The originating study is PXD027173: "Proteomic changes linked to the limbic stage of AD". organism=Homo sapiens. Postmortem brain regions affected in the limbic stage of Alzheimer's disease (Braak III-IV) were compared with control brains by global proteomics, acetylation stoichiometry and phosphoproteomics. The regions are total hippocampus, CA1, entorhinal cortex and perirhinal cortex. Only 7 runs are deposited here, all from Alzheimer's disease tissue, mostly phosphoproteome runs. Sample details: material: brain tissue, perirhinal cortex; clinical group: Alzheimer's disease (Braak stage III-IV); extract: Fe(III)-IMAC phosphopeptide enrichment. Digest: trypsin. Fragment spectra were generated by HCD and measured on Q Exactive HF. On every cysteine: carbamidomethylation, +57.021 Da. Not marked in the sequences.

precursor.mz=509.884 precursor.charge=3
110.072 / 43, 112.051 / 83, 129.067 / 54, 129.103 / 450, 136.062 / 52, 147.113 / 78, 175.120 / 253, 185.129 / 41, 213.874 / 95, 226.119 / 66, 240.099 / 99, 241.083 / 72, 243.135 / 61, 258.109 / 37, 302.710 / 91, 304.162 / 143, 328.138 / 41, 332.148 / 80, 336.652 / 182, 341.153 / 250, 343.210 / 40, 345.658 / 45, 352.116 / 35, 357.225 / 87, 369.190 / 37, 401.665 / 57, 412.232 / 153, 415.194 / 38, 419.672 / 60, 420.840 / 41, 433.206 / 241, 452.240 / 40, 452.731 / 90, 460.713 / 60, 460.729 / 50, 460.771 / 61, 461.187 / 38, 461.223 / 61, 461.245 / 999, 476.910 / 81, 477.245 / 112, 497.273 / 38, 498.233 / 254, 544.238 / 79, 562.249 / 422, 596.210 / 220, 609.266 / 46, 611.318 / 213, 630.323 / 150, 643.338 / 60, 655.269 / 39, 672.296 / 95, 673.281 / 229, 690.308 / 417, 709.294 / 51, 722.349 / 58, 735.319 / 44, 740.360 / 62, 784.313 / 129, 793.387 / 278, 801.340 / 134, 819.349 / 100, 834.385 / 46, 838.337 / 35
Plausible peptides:
1) GGKS(ph)GELEQEEER | almost certain, 99%
PTMs: phosphorylation on S4
Chemical formula: C57H95N18O29P
Cleavages seen: 7 of 12
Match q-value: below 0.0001
Protein match: Chromogranin-A (CHGA, P10645)
Residues: 319-331
Measured neutral mass: 1526.630 Da
Explained peaks: 175.12 [y1], 304.16 [y2], 433.21 [y3], 562.25 [y4], 690.31 [y5], 345.66 [y5^2], 819.35 [y6], 596.21 [b6], 709.29 [b7], 838.34 [b8], 419.67 [b8^2], 415.19 [y3-18], 544.24 [y4-18], 672.30 [y5-18], 673.28 [y5-17], 336.65 [y5-18^2], 801.34 [y6-18], 401.67 [y6-17^2], 226.12 [b3-17], 369.19 [b5-98], 498.23 [b6-98], 611.32 [b7-98], 740.36 [b8-98], 240.10 [internal EQ-18], 243.14 [internal EL], 258.11 [internal EQ]